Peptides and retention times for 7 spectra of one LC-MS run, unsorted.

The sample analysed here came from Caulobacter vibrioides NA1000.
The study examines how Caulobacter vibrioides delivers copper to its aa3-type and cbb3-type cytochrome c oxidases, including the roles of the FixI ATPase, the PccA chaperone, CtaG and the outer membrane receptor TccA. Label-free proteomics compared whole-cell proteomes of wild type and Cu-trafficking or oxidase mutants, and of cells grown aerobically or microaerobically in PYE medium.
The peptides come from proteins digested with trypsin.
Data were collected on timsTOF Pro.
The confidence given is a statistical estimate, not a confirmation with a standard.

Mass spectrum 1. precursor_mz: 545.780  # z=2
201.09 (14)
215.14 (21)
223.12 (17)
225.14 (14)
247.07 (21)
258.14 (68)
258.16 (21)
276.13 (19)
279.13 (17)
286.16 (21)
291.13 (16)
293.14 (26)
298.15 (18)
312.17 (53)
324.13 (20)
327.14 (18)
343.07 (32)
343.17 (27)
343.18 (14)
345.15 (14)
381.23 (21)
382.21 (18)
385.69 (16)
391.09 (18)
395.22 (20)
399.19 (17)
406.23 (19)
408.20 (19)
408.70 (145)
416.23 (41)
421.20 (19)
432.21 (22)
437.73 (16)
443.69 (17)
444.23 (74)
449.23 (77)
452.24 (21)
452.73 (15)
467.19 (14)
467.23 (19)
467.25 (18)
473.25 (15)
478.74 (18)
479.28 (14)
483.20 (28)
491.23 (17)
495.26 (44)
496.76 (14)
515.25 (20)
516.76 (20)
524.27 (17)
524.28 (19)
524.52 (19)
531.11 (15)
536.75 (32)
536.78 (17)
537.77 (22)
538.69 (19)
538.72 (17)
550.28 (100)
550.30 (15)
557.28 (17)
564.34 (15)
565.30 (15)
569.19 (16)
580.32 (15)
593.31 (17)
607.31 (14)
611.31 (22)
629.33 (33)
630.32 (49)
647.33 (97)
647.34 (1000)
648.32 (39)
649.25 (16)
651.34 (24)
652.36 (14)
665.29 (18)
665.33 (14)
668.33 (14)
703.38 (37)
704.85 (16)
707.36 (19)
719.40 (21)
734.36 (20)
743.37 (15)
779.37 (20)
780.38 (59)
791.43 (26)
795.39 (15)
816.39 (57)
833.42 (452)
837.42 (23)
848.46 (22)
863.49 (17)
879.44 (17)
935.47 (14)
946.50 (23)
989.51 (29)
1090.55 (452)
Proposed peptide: TGVWPTHHR [firm, 99%]
Ions assigned: 258.14: b3 | 258.16: VW-CO internal | 286.16: VW internal | 312.17: y2 | 343.18: GVW internal | 408.20: y6-H2O++ | 408.70: y6-NH3++ | 416.23: a4 | 432.21: y3-NH3 | 444.23: b4 | 449.23: y3 | 495.26: y8++ | 536.78: parent-H2O++ | 550.28: y4 | 629.33: y5-H2O | 630.32: y5-NH3 | 647.34: y5 | 779.37: b7 | 816.39: y6-NH3 | 833.42: y6 | 989.51: y8 | 1090.55: parent
Eluted at 37.1 min

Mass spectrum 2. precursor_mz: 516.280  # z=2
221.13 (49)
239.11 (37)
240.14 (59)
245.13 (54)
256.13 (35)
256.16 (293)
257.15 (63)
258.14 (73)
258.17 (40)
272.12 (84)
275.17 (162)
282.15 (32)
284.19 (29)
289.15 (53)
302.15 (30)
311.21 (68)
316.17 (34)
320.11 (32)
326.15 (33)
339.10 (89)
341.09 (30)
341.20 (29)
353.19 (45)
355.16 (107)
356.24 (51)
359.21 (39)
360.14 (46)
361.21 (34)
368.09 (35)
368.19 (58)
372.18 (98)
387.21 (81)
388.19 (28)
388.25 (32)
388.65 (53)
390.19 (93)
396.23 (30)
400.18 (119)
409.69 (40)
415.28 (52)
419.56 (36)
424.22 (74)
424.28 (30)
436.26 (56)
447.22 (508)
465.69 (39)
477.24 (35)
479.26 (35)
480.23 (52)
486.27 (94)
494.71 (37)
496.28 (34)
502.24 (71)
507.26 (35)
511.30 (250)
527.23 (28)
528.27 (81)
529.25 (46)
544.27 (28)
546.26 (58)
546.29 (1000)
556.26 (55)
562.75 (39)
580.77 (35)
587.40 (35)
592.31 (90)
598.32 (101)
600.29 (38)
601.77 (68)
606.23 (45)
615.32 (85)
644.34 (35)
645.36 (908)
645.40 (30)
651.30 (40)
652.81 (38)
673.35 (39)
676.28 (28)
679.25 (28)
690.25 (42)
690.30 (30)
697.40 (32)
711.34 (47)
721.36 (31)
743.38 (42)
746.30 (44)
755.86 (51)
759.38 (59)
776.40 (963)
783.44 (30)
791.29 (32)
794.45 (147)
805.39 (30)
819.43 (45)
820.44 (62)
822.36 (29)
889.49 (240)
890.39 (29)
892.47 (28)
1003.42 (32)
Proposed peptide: AALMVVGDQK [firm, 99%]
Ions assigned: 245.13: LM internal | 256.16: b3 | 258.14: y2-NH3 | 272.12: VGD internal | 275.17: y2 | 359.21: a4 | 372.18: y3-H2O | 387.21: b4 | 390.19: y3 | 400.18: VGDQ internal | 447.22: y4 | 486.27: b5 | 528.27: y5-H2O | 529.25: y5-NH3 | 546.29: y5 | 645.36: y6 | 759.38: y7-NH3 | 776.40: y7 | 889.49: y8
Eluted at 28.2 min

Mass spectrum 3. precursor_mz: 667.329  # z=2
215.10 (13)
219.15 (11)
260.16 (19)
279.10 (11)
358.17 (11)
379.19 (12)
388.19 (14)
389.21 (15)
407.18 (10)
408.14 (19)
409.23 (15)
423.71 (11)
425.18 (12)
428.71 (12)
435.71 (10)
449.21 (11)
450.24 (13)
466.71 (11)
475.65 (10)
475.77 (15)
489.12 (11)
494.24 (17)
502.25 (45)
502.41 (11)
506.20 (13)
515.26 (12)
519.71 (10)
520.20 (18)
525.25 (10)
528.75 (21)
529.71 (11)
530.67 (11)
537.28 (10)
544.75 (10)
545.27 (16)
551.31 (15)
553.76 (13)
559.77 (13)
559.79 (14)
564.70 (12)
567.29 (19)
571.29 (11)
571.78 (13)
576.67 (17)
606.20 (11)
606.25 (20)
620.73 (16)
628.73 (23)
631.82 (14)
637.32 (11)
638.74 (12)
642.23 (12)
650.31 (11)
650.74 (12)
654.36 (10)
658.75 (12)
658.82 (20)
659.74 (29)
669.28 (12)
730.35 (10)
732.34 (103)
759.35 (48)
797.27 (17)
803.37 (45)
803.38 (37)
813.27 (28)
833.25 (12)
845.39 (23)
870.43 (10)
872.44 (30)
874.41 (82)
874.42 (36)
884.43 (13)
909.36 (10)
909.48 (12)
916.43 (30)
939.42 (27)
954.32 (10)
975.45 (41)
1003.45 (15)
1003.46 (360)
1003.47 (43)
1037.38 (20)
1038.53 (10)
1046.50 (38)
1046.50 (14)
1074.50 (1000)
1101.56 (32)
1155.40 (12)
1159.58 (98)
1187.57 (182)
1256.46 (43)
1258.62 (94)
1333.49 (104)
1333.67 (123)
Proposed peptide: ASHEGIHAAEAIAG [firm, 99%]
Ions assigned: 260.16: y3 | 425.18: b4 | 428.71: b9-H2O++ | 528.75: b11-H2O++ | 658.82: parent-NH3++ | 732.34: b7 | 803.38: b8 | 874.42: b9 | 909.48: y10 | 1003.46: b10 | 1038.53: y11 | 1046.50: a11 | 1074.50: b11 | 1159.58: a12 | 1187.57: b12 | 1258.62: b13
Eluted at 22.2 min

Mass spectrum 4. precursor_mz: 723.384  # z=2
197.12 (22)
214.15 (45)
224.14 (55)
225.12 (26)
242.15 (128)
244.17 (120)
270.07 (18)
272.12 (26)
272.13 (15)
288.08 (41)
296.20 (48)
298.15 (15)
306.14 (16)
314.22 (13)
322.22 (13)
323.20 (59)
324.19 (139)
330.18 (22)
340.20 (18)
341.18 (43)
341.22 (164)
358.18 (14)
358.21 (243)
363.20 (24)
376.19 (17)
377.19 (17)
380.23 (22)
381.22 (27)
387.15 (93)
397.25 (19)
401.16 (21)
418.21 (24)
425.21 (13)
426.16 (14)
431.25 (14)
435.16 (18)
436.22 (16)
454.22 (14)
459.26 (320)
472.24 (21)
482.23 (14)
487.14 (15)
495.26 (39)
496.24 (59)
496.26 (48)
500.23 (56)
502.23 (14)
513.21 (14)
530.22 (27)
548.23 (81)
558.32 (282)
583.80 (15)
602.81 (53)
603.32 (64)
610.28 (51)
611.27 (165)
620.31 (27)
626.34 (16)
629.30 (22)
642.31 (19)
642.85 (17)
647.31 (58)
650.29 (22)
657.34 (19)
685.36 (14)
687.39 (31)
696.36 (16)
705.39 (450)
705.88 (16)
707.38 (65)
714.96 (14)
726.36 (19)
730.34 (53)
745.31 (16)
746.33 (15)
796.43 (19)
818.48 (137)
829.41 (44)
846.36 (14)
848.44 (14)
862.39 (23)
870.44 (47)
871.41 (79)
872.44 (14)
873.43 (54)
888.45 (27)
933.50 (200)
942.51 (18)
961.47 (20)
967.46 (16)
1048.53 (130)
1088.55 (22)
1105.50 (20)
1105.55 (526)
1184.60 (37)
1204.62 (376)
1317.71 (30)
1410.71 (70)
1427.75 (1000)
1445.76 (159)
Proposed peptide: QLVGDDLFVTNPK [firm, 99%]
Ions assigned: 214.15: a2 | 224.14: b2-H2O | 225.12: b2-NH3 | 242.15: b2 | 244.17: y2 | 272.13: VGD internal | 288.08: GDD internal | 323.20: b3-H2O | 324.19: b3-NH3 | 340.20: y3-H2O | 341.18: y3-NH3 | 341.22: b3 | 358.21: y3 | 376.19: DLF internal | 380.23: b4-H2O | 381.22: b4-NH3 | 387.15: VGDD internal | 401.16: GDDL internal | 459.26: y4 | 495.26: b5-H2O | 496.24: b5-NH3 | 558.32: y5 | 602.81: y11++ | 603.32: y11++ 13C | 610.28: b6-H2O | 611.27: b6-NH3 | 705.39: y6 | 818.48: y7 | 870.44: b8-H2O | 871.41: b8-NH3 | 888.45: b8 | 933.50: y8 | 1048.53: y9 | 1088.55: b10 | 1105.55: y10 | 1184.60: b11-H2O | 1204.62: y11 | 1317.71: y12 | 1445.76: parent
Eluted at 37.7 min

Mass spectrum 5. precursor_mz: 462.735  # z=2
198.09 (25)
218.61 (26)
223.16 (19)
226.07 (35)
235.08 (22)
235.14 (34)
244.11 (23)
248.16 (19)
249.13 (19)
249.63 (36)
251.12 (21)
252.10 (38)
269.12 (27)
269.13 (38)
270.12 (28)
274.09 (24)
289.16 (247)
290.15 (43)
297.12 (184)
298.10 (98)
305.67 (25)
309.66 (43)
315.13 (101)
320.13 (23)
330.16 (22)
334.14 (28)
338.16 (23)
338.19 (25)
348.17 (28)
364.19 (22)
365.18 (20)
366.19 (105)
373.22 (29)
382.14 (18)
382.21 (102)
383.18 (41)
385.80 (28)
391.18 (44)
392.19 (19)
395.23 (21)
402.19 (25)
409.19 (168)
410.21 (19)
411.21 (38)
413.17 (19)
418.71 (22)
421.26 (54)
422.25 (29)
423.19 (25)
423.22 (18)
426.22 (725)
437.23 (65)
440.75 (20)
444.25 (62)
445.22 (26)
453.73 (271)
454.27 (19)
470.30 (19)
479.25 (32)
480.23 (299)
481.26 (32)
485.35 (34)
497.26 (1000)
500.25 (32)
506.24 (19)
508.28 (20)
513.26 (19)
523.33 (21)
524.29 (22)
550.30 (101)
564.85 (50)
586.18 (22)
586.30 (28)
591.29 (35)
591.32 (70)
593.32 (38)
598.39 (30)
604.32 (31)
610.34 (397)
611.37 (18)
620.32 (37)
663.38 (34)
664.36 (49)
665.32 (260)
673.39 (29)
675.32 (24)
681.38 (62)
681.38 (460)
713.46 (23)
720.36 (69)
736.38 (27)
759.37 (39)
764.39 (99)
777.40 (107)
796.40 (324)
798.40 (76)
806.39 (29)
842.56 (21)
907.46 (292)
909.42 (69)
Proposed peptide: QDALAHGGR [firm, 99%]
Ions assigned: 249.13: y5++ | 289.16: y3 | 297.12: b3-H2O | 298.10: b3-NH3 | 309.66: b6-H2O++ | 315.13: b3 | 338.16: b7-H2O++ | 409.19: y4-NH3 | 410.21: b4-H2O | 426.22: y4 | 453.73: parent-H2O++ | 480.23: y5-NH3 | 497.26: y5 | 593.32: y6-NH3 | 610.34: y6 | 664.36: y7-NH3 | 675.32: b7-H2O | 681.38: y7 | 796.40: y8
Eluted at 27.1 min

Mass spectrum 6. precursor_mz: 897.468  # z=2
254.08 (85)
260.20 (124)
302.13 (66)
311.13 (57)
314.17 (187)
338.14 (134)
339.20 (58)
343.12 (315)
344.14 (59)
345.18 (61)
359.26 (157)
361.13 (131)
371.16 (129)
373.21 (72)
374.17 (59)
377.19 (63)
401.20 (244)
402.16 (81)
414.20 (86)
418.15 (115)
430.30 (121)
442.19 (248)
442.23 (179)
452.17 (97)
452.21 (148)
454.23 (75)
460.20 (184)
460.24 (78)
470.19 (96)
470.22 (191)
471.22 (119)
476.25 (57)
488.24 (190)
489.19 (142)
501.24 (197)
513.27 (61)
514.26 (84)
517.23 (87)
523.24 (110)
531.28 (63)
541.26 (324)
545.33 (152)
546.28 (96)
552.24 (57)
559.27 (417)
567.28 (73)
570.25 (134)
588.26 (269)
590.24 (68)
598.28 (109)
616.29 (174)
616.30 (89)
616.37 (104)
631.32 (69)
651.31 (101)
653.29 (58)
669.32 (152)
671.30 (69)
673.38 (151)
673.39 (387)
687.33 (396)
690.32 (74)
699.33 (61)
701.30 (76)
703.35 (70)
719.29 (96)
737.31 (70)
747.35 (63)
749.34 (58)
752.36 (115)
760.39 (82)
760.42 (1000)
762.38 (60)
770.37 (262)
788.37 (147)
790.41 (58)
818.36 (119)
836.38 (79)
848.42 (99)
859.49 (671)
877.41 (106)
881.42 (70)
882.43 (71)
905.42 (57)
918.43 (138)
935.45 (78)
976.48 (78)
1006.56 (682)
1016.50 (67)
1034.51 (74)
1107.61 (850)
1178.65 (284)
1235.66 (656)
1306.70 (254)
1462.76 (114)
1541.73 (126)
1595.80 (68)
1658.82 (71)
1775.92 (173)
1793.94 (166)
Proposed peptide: VVDSSAGATFVSGADAVIK [firm, 99%]
Ions assigned: 260.20: y2 | 314.17: b3 | 359.26: y3 | 361.13: DSSA internal | 401.20: b4 | 430.30: y4 | 460.24: a5 | 470.22: b5-H2O | 488.24: b5 | 531.28: a6 | 541.26: b6-H2O | 545.33: y5 | 559.27: b6 | 598.28: b7-H2O | 616.29: b7 | 616.37: y6 | 669.32: b8-H2O | 673.39: y7 | 687.33: b8 | 760.42: y8 | 770.37: b9-H2O | 788.37: b9 | 859.49: y9 | 935.45: b10 | 1006.56: y10 | 1016.50: b11-H2O | 1034.51: b11 | 1107.61: y11 | 1178.65: y12 | 1235.66: y13 | 1306.70: y14 | 1462.76: y16-H2O | 1595.80: y17
Eluted at 37.4 min

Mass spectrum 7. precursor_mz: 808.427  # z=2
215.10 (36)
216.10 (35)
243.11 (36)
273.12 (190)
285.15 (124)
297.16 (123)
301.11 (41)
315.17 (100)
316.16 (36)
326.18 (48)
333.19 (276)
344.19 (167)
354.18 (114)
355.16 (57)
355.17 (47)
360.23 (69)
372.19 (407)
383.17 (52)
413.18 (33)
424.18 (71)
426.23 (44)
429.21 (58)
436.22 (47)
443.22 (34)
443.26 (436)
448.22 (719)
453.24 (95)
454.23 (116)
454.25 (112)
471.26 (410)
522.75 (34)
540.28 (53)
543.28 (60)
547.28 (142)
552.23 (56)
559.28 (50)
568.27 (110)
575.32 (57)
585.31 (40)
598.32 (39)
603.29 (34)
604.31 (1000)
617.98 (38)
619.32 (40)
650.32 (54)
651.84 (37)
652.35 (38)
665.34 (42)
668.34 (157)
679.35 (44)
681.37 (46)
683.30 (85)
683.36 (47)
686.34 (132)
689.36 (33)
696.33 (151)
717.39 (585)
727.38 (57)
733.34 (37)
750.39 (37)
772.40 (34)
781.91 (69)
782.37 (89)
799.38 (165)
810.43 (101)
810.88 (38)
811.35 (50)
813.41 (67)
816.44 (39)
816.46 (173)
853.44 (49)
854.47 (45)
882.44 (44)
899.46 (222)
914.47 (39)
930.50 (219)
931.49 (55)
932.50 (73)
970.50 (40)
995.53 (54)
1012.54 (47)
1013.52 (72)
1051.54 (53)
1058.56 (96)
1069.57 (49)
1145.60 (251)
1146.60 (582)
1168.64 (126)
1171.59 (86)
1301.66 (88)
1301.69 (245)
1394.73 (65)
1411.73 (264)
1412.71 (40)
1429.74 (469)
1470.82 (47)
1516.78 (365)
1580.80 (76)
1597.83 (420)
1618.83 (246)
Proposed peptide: VSQGVSQNVLGVDWK [firm, 99%]
Ions assigned: 216.10: SQ internal | 243.11: QN internal | 273.12: SQG internal | 285.15: QGV internal | 297.16: b3-H2O | 315.17: b3 | 333.19: y2 | 344.19: a4 | 354.18: b4-H2O | 372.19: b4 | 429.21: VSQN internal | 443.26: a5 | 448.22: y3 | 453.24: b5-H2O | 454.23: b5-NH3 | 471.26: b5 | 540.28: b6-H2O | 547.28: y4 | 604.31: y5 | 668.34: b7-H2O | 717.39: y6 | 782.37: b8-H2O | 816.46: y7 | 882.44: b9-NH3 | 899.46: b9 | 930.50: y8 | 1012.54: b10 | 1058.56: y9 | 1069.57: b11 | 1145.60: y10 | 1168.64: b12 | 1301.69: y12 | 1411.73: y13-H2O | 1412.71: y13-NH3 | 1429.74: y13 | 1516.78: y14
Eluted at 37.0 min